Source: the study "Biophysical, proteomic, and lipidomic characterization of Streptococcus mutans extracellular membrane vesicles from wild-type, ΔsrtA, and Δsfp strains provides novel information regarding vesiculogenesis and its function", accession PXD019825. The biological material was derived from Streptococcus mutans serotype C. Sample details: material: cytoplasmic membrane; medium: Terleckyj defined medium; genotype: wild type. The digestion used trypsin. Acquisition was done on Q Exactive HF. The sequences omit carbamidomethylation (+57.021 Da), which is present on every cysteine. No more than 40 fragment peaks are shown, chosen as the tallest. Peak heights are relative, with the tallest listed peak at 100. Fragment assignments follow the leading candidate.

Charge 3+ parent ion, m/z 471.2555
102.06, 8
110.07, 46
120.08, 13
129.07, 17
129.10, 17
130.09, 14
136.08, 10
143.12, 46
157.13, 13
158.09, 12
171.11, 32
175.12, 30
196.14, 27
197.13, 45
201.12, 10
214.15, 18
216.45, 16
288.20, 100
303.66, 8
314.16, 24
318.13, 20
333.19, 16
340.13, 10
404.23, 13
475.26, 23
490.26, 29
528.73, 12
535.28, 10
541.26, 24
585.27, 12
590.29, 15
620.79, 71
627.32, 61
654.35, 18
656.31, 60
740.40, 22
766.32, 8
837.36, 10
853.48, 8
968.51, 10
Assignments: 175.12 [y1 +R], 288.20 [y2 +L], 490.26 [y4 +SD], 627.32 [y5 +H], 314.16 [y5(2+)], 740.40 [y6 +L], 853.48 [y7 +L], 968.51 [y8 +D], 535.28 [y9(2+) +T], 158.09 [y1-17], 541.26 [b5-18], 654.35 [b6-18], 214.15 [a2], 318.13 [TTD internal], 340.13 [HSD internal], 110.07 [imm(H)]
Proposed sequence: QITTDLLHSDLR (prob. 99%)
Modifications: none; Formula: C60H102N18O21; Calculated mass: 1410.7467 Da; Precursor mass error: -1.4 ppm; Share of listed intensity explained: 46%; Bonds covered: 8 of 11; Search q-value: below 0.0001